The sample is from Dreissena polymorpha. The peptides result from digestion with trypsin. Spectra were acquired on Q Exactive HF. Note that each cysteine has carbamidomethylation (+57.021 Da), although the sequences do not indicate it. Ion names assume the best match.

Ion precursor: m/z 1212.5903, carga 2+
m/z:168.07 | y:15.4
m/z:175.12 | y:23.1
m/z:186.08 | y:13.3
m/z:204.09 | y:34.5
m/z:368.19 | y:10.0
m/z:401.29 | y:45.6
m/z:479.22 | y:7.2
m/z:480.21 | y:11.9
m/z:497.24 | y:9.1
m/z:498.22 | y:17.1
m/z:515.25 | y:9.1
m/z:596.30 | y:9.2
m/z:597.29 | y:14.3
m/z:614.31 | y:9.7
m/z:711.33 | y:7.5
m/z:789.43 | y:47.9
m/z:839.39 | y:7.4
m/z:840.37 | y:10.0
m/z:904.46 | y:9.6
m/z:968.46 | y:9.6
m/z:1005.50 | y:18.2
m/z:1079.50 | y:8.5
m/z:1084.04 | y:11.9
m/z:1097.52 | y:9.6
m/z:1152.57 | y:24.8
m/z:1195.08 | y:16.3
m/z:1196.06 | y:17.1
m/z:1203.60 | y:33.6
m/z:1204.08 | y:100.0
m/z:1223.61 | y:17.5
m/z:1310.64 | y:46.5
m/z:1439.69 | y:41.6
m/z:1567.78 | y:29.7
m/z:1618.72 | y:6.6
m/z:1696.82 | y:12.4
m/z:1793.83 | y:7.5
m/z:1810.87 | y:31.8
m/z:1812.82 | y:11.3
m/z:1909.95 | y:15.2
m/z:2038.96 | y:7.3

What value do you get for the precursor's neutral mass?
Multiplying (m/z − 1.00728) by 2 gives a neutral mass of 2423.166 Da.

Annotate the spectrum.
175.12 y1
401.29 y3
789.43 y6
904.46 y7
1005.50 y8
1152.57 y9
1223.61 y10
1310.64 y11
1439.69 y12
1567.78 y13
1696.82 y14
1810.87 y15
1909.95 y16
2038.96 y17
1084.04 y18 2+
515.25 b4
614.31 b5
1793.83 y15-NH3
368.19 b3-H2O
497.24 b4-H2O
498.22 b4-NH3
596.30 b5-H2O
597.29 b5-NH3
711.33 b6-NH3
839.39 b7-H2O
840.37 b7-NH3
968.46 b8-NH3
1097.52 b9-NH3
1618.72 b14-NH3
1203.60 p-H2O 2+
1204.08 p-NH3 2+

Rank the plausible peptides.
QEKEVNEKESAFTDCLDLLR, 99%

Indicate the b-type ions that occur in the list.
b4 and b5.

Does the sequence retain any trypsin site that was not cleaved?
Count: 2. Location: after K3 and K8.

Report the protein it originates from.
Fibrinogen C-terminal domain-containing protein (DPMN_008971, A0A9D4RXT6), residues 135 to 154.